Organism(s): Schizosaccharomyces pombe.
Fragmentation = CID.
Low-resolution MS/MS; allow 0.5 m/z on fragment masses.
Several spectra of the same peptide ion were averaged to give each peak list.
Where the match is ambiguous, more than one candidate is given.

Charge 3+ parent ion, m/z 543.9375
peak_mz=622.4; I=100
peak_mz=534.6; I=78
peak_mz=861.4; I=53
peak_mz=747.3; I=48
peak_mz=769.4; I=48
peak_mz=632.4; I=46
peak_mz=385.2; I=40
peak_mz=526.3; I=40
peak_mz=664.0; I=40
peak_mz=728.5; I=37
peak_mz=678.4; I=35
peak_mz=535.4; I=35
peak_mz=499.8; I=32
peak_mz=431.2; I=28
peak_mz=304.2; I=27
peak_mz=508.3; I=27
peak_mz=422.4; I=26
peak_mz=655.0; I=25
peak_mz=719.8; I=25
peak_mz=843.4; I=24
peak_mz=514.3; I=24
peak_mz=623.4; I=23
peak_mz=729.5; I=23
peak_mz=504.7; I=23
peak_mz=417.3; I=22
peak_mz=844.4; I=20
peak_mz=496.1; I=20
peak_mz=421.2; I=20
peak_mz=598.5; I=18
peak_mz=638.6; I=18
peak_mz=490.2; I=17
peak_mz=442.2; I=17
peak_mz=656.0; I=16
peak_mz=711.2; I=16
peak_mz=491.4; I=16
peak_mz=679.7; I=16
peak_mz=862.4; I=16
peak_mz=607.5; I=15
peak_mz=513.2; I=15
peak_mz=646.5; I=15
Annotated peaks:
  304.2 y2
  417.3 y3
  632.4 y5
  747.3 y6
  861.4 y7
  431.2 y7²⁺
  504.7 y8²⁺
  421.2 b4
  508.3 b5
  622.4 b6
  769.4 b7
  385.2 b7²⁺
  442.2 b8²⁺
  499.8 b9²⁺
  607.5 b11²⁺
  664.0 b12²⁺
  728.5 b13²⁺
  514.3 y4-NH3
  843.4 y7-H2O
  422.4 y7-H2O²⁺
  598.5 b11-H2O²⁺
  655.0 b12-H2O²⁺
  623.4 b6 13C
  862.4 y7 13C
Best hit: HIGLSNFNDTNLER - 99%
Chemical formula: C69H108N22O24
Monoisotopic mass: 1628.7907 Da
Explained intensity: 66%
Bonds covered: 9 of 13
Order taken from the database: H1-L4, T10-N11